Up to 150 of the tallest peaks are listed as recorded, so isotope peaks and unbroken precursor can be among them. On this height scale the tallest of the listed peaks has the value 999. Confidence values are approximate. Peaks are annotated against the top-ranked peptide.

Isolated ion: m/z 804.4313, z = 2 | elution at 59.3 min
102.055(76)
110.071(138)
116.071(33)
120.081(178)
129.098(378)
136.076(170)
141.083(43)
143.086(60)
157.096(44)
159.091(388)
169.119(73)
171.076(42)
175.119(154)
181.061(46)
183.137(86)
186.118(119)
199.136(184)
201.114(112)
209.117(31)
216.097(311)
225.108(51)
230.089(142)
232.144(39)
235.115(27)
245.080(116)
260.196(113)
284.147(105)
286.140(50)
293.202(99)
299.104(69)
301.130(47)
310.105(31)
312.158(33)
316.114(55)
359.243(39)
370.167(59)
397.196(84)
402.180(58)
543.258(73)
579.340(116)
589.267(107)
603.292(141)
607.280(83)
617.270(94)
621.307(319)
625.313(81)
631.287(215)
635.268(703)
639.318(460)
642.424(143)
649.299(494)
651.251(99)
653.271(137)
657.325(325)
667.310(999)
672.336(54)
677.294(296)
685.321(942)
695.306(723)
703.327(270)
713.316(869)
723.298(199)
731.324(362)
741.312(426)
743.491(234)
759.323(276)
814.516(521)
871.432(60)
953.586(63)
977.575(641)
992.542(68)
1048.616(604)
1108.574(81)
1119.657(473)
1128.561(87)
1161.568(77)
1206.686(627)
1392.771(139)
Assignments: 175.12 y1 +R | 359.24 y3 +LA | 642.42 y6 +GLL | 743.49 y7 +T | 814.52 y8 +A | 977.58 y9 +Y | 1048.62 y10 +A | 1119.66 y11 +A | 1206.69 y12 +S | 1392.77 y13 +W | 216.10 b2 +TN | 402.18 b3 +W | 631.29 b6 +SAA | 603.29 a6 | 136.08 immonium Y | 159.09 immonium W
Candidates, best first:
1. TNWSAAYATGLLLAR: 80%
2. TNWSAAYATGLLIAR: 20%
Leucine and isoleucine cannot be told apart here.

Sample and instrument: Protease for the digest: trypsin.